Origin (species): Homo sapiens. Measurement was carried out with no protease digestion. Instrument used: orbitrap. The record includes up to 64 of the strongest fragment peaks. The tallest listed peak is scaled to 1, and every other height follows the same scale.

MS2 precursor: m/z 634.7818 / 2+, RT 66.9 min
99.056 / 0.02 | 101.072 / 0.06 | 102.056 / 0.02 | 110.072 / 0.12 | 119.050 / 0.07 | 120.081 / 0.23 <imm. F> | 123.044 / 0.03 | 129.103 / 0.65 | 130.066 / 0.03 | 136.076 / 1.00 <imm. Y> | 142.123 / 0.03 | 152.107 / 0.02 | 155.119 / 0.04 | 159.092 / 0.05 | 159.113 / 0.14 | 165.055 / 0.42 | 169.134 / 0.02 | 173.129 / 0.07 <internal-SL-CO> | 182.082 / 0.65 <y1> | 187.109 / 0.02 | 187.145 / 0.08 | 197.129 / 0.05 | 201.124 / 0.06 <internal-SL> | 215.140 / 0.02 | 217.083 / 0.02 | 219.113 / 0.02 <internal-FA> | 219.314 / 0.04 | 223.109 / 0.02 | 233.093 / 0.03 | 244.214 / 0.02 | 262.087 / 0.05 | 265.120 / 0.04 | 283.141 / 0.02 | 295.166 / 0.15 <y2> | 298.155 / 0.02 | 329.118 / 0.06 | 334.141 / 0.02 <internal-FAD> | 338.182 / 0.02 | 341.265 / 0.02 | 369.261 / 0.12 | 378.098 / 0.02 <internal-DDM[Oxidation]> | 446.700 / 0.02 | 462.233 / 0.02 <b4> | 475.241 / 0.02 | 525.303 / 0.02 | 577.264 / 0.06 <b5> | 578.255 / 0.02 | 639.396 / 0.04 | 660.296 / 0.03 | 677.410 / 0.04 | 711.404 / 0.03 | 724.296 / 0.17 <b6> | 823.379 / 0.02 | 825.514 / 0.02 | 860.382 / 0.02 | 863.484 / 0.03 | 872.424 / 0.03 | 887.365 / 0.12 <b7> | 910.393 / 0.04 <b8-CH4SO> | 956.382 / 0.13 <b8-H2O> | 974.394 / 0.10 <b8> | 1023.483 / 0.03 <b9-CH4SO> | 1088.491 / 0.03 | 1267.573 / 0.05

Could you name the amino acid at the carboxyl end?
Tyrosine (Y)

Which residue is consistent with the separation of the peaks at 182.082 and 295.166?
Subtraction gives 113.084, which matches the residue mass of leucine or isoleucine (L/I) (113.084).

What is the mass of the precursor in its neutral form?
1267.549 Da, found by subtracting 1.00728 from the m/z and multiplying the difference by 2.

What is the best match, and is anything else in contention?
KFADDM[Oxidation]YSLY (99%)

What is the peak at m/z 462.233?
m/z 462.233, ion b4, the first 4 residues (KFAD), charge 1+.